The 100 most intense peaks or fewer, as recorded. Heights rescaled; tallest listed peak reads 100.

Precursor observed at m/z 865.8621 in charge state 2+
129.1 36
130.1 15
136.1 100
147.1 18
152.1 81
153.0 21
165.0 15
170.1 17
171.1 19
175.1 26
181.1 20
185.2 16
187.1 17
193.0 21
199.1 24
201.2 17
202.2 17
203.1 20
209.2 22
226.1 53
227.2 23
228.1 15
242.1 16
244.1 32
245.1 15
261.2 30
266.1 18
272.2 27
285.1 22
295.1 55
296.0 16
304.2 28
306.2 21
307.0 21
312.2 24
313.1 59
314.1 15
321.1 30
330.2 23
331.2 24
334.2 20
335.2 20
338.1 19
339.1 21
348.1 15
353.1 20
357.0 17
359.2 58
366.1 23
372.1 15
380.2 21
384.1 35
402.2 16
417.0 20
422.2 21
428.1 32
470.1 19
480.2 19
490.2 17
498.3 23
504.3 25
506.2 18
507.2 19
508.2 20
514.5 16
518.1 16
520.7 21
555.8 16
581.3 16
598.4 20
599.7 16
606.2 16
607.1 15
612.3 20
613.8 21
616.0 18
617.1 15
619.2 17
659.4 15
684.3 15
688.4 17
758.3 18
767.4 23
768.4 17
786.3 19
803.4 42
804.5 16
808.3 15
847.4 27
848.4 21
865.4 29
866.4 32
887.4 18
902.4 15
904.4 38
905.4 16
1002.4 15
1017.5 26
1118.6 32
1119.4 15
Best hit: ENSALTLTDS[Phospho]DNENK [0.98]
Mods: phosphorylation on S10
Monoisotopic mass: 1729.7044 Da
Bond coverage: 9 of 14
Protein match: Teneurin-2 (Tenm2, Q9WTS5)
Taxon: Mus musculus
Observed mass: 1729.710 Da
Marked peaks: 129.1 y(1)-H2O, 147.1 y(1), 226.1 b(2)-H2O, 244.1 b(2), 261.2 y(2), 313.1 b(3)-H2O, 331.2 b(3), 384.1 b(4)-H2O, 402.2 b(4), 498.3 b(5)-NH3, 504.3 y(4), 598.4 b(6)-H2O, 619.2 y(5), 688.4 y(6)-H3PO4, 786.3 y(6), 803.4 y(7)-H3PO4, 804.5 y(7)-H3PO4 M+1, 904.4 y(8)-H3PO4, 905.4 y(8)-H3PO4 M+1, 1002.4 y(8), 1017.5 y(9)-H3PO4, 1118.6 y(10)-H3PO4, 1119.4 y(10)-H3PO4 M+1

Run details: Source organism: Mus musculus. Mass spectrometer: Orbitrap Fusion Lumos. Fragments were measured at unit resolution, so match them within 0.5 m/z.